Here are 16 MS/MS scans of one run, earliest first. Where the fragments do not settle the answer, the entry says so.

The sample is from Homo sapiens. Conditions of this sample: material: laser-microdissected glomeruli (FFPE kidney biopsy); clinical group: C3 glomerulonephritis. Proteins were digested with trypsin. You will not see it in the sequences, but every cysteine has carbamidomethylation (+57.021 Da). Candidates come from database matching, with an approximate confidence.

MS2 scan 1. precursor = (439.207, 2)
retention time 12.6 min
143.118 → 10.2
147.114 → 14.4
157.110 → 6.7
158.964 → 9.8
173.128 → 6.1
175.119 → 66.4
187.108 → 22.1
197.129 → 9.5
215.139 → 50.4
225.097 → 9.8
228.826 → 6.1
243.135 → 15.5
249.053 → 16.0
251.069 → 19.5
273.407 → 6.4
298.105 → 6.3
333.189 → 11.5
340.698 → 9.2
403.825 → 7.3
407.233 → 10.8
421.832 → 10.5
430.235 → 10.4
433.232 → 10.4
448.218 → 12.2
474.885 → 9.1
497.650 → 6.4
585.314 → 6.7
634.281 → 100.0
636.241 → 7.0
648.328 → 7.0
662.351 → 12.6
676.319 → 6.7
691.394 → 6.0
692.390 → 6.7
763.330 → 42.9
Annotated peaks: none
Peptide: no peptide assigned

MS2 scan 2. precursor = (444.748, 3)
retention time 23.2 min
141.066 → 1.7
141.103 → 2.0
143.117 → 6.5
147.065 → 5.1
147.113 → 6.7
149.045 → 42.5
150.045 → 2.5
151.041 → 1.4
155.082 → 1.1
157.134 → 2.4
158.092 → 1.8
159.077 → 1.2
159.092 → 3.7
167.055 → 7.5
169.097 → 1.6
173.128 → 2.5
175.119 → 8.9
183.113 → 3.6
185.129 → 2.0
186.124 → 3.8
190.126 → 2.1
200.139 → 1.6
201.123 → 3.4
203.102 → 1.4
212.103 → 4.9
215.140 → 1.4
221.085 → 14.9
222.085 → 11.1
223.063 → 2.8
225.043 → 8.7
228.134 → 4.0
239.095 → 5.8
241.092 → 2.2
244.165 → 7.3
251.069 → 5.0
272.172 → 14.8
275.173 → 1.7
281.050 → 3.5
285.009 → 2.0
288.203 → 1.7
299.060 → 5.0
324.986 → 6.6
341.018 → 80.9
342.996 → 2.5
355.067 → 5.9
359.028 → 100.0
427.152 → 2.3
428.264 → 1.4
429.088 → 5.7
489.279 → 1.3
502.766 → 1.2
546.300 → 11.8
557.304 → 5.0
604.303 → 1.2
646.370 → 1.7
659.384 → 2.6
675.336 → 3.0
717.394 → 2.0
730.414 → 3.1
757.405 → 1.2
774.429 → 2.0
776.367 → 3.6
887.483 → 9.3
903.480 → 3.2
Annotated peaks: none
Peptide: no confident match

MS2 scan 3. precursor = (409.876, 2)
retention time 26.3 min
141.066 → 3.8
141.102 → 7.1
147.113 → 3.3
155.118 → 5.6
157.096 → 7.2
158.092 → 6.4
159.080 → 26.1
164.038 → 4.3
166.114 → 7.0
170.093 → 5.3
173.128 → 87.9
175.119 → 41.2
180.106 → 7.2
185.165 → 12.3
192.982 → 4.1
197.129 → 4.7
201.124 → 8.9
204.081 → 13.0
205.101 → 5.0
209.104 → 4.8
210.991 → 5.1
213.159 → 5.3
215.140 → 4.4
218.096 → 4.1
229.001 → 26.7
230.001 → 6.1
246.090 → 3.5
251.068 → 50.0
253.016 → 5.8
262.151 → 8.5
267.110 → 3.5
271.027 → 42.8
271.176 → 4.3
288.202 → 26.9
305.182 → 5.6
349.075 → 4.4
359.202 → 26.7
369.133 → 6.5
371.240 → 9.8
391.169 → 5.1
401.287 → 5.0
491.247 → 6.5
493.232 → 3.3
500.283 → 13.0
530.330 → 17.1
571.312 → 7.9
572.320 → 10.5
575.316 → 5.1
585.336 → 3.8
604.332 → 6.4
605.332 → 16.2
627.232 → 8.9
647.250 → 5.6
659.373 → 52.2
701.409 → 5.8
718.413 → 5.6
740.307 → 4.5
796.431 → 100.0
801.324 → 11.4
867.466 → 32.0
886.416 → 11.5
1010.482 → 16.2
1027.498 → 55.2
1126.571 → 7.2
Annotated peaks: none
Peptide: none found
A peptide near this m/z would explain some peaks: TVCAHEELLR/3 at m/z 409.88, with y1 175.119, b2 201.124, y2 288.202, y3 401.287, y4 530.330, y5 659.373, y6 796.431, y7 867.466, y8 1027.498, y9 1126.571

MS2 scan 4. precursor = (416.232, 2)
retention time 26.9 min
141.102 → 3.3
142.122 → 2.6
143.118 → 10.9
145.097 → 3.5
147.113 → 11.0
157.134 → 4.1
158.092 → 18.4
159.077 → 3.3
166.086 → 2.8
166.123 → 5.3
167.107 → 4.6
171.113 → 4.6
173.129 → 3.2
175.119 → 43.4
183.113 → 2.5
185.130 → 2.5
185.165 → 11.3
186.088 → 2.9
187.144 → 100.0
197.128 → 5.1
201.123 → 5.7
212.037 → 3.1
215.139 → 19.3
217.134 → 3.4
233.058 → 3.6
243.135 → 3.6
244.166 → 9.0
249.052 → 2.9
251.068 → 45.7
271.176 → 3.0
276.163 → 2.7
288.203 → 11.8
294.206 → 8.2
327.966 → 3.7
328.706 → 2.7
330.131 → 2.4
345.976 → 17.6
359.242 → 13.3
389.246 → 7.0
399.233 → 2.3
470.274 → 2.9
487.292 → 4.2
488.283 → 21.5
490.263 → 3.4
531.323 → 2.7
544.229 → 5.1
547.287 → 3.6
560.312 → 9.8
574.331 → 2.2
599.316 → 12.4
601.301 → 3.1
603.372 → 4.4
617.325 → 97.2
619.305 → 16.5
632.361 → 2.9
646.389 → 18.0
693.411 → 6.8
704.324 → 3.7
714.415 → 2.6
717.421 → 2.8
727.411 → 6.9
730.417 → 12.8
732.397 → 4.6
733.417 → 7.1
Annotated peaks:
y1 +R: 175.119
y2 +I: 288.203
y3 +A: 359.242
y4 +E: 488.283
y5 +E: 617.325
y6 +L: 730.417
b2 +TL: 215.139
y1-NH3: 158.092
y2-NH3: 271.176
y4-H2O: 470.274
y5-H2O: 599.316
b2-H2O: 197.128
a2: 187.144
internal AI-CO: 157.134
internal AI: 185.130
internal LE: 243.135
internal EEA: 330.131
Peptide: TLEEAIR, 0.98

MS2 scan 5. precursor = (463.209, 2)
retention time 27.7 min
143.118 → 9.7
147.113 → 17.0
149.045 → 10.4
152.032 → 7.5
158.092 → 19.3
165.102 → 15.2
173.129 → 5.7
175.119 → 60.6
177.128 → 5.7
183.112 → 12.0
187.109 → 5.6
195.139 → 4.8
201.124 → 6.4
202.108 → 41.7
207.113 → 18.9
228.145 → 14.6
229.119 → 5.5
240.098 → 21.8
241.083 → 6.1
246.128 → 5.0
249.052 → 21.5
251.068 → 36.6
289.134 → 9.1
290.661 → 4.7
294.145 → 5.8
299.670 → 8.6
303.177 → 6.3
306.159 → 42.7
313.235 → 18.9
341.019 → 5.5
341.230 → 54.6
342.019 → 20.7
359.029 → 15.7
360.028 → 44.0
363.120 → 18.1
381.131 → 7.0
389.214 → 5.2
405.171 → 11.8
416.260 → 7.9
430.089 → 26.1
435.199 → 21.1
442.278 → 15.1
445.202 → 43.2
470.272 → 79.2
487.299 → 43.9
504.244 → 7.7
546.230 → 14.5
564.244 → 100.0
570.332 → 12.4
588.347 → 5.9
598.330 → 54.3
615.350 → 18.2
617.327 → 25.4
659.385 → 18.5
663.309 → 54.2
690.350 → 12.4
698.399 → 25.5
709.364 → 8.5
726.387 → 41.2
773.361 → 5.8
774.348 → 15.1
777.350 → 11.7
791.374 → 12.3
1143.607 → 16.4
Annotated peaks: none
Peptide: no peptide assigned
A peptide near this m/z would explain some peaks: RALEQQVEEMR/3 at m/z 463.57, with y1 175.119, b2 228.145, y2 306.159, b3 341.230, y3 435.199, b4 470.272, y4 564.244, b5 598.330, y5 663.309, b6 726.387, y6 791.374

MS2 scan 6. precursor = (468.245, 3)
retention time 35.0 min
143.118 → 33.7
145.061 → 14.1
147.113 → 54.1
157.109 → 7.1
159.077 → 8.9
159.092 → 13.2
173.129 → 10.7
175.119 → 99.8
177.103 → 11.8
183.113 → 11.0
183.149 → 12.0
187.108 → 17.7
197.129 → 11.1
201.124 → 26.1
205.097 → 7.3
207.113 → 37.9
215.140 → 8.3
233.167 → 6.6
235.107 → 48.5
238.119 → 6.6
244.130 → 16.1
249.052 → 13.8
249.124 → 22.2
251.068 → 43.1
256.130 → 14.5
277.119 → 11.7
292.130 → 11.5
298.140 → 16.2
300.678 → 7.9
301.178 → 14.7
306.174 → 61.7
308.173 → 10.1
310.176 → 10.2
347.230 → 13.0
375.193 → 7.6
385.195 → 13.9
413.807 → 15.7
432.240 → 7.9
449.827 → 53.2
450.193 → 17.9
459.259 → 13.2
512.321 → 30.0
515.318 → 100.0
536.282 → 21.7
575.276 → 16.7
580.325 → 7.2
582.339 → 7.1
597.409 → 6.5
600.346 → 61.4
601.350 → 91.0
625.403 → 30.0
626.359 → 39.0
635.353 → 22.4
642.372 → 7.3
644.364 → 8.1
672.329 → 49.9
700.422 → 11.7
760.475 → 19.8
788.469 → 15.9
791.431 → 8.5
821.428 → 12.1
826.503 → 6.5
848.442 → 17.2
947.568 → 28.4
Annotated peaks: none
Peptide: unidentified
A peptide near this m/z would explain some peaks: SGFEPASLK/2 at m/z 468.24, with b2 145.061, y1 147.113, b3 292.130, y3 347.230, y5 515.318, y6 644.364, y7 791.431

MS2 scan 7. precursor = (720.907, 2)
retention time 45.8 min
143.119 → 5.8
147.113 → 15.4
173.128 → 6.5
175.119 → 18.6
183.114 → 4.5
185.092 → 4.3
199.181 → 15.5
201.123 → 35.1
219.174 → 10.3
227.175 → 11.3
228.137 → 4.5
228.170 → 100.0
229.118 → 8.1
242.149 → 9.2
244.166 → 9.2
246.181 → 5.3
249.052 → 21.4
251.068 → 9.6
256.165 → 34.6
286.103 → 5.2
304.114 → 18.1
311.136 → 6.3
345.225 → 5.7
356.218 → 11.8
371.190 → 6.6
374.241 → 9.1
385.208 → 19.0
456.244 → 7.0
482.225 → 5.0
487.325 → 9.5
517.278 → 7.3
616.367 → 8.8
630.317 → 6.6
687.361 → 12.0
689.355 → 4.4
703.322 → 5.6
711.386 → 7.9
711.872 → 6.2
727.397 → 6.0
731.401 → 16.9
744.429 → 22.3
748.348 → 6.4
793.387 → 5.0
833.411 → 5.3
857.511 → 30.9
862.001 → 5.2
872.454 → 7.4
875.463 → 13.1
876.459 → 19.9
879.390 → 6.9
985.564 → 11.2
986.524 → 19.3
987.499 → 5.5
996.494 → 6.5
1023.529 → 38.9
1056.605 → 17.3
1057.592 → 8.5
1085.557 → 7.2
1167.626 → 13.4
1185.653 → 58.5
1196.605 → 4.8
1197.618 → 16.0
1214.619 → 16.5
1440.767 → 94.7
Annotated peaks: none
Peptide: no peptide assigned

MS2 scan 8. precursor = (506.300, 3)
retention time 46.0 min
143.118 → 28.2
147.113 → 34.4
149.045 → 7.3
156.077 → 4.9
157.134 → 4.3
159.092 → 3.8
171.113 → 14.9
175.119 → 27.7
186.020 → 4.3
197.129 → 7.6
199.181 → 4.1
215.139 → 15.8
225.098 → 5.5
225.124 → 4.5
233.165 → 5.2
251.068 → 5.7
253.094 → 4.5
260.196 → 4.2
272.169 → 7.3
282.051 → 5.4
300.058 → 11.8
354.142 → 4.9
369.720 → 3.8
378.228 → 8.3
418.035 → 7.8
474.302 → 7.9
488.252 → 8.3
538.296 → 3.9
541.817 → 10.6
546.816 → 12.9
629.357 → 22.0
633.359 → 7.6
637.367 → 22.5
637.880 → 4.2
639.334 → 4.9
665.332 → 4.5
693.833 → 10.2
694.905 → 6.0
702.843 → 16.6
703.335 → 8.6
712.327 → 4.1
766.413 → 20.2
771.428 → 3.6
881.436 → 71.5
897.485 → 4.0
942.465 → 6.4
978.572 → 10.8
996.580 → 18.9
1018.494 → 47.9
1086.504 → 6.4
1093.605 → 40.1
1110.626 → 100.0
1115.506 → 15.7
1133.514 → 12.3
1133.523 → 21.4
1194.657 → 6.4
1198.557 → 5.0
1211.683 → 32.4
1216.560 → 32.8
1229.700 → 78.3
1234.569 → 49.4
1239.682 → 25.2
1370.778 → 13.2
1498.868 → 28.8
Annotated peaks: none
Peptide: unknown

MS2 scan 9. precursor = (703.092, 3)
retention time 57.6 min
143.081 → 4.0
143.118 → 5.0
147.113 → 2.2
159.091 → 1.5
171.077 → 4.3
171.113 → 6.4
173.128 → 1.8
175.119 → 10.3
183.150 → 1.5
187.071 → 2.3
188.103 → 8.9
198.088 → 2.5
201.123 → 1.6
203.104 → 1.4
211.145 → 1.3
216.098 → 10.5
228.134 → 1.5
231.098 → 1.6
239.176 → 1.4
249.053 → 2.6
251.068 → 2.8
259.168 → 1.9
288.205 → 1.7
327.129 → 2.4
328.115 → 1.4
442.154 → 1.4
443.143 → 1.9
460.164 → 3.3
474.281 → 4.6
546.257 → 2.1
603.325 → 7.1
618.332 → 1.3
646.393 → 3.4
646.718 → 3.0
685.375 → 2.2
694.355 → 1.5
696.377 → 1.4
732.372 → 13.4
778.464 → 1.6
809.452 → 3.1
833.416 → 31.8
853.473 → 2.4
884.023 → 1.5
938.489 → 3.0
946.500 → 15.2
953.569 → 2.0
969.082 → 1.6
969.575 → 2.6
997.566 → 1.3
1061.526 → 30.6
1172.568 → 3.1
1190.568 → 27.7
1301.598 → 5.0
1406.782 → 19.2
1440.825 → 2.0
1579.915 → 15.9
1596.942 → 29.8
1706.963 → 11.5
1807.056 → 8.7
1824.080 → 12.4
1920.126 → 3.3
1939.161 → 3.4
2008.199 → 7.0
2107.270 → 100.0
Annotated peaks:
y1 +R: 175.119
y8: 696.377
y16: 1596.942
y18++ +GL: 884.023
y19 +G: 1824.080
y20++ +L: 969.082
y20+++: 646.393
y21 +A: 2008.199
b2 +VA: 171.113
y16-NH3: 1579.915
y19-NH3: 1807.056
y20-NH3: 1920.126
a2: 143.118
prec: 2107.270
internal LGG: 228.134
Peptide: VALGGLPLPLARPRPGAAPGAR, 0.90
Protein: Protein crumbs homolog 2 (CRB2, Q5IJ48)
Further peaks fit a co-eluting peptide: NTEDLTEEWLR/2 at m/z 703.33, with b2 216.098, y2 288.205, b4 460.164, y3 474.281, y4 603.325, y5 732.372, y6 833.416, y7 946.500, y8 1061.526, y9 1190.568

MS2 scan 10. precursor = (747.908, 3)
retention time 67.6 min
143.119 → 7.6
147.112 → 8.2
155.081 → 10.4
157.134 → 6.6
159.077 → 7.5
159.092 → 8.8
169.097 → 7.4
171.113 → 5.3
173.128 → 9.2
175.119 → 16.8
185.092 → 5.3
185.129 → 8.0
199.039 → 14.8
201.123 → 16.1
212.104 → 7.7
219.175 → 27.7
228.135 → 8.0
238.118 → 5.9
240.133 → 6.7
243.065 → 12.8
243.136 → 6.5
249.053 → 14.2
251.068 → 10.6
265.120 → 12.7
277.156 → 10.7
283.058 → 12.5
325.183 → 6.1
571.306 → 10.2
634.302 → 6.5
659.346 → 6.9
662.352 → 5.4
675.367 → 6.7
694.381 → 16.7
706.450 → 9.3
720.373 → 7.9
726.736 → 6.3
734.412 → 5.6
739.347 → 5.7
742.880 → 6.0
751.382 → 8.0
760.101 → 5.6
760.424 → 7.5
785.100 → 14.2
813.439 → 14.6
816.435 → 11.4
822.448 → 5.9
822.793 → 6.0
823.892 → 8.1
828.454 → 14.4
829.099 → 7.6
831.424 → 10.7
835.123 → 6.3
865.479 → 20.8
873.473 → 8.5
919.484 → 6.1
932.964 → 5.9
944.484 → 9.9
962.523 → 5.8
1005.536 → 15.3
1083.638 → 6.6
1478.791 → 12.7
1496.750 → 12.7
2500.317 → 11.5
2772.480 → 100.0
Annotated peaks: none
Peptide: none found

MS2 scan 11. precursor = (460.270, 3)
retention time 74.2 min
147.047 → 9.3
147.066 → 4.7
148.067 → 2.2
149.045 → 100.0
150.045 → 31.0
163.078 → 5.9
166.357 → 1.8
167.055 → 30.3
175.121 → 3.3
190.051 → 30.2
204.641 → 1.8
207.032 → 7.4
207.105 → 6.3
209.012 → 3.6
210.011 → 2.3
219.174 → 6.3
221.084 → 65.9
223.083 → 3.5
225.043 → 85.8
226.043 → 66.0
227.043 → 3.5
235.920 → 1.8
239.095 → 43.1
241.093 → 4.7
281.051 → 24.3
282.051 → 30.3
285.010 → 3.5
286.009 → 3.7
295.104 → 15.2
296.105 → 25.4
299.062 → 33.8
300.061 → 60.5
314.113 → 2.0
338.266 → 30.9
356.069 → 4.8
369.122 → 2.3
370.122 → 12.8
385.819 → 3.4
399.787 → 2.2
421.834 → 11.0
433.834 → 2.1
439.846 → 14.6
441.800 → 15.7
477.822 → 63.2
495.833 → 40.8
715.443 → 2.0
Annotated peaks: none
Peptide: none found

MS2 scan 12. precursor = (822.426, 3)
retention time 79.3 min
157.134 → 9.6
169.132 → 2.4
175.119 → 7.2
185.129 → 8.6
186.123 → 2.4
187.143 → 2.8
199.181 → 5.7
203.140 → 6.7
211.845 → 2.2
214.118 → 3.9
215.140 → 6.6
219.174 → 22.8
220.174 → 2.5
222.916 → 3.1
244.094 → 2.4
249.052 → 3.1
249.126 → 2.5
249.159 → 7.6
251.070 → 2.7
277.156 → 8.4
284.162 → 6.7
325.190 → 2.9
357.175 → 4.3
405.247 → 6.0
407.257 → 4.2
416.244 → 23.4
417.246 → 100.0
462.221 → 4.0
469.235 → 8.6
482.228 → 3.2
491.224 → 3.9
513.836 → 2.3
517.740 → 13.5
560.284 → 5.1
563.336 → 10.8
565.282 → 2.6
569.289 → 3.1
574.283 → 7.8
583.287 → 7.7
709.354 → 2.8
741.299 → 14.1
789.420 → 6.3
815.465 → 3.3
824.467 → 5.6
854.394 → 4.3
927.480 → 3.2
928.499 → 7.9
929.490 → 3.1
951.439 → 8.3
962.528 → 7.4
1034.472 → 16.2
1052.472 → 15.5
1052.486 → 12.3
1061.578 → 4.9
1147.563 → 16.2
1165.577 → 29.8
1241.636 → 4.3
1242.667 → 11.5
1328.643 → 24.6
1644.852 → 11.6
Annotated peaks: none
Peptide: not identified

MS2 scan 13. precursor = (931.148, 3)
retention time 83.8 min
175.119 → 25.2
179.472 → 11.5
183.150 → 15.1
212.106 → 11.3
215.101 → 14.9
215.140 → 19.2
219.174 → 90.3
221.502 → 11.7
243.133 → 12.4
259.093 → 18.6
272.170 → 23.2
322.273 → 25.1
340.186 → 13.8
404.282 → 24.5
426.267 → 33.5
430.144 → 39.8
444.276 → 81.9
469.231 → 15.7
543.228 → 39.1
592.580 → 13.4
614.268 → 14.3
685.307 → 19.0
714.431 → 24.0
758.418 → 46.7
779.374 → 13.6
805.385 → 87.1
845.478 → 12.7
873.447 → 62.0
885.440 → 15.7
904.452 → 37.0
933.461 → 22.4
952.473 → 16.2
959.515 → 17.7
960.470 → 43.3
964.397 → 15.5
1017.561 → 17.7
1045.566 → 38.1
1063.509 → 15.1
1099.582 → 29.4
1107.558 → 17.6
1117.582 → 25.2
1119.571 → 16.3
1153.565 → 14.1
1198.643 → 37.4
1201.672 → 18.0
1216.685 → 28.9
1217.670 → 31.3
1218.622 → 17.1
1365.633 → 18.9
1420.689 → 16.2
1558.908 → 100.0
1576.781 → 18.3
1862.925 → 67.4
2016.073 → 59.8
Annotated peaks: none
Peptide: no confident match

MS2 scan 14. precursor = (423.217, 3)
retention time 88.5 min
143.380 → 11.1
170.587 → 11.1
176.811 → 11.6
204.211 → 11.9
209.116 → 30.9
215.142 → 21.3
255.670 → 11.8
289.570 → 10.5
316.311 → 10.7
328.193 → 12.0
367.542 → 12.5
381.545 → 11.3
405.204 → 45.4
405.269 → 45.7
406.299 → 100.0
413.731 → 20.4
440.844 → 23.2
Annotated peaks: none
Peptide: no reliable match

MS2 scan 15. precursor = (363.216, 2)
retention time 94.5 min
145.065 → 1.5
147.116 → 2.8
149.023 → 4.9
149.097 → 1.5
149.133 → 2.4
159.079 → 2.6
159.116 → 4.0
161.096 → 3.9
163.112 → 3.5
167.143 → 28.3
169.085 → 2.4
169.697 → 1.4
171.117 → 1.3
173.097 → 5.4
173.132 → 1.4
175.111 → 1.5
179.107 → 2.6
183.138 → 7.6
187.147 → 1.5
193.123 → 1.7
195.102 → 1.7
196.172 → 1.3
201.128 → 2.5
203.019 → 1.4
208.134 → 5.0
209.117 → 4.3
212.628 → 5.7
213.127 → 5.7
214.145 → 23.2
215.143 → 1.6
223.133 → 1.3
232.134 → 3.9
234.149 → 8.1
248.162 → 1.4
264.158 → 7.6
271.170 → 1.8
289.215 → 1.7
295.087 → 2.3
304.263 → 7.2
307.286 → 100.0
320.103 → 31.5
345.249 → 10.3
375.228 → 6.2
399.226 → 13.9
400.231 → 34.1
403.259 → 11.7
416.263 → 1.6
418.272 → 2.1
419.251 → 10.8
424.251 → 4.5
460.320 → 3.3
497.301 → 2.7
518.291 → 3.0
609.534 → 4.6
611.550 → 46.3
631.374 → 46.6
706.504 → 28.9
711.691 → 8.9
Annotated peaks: none
Peptide: unknown

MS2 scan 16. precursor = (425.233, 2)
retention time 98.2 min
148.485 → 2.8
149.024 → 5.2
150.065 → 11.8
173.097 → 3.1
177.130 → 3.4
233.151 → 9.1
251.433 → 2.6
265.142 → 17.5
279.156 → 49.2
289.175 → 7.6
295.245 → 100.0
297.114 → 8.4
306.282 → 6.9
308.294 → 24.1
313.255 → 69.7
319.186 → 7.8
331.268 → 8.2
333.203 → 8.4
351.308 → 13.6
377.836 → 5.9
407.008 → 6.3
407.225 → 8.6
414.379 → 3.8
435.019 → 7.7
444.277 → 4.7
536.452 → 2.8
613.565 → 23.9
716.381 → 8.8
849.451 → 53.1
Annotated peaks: none
Peptide: not identified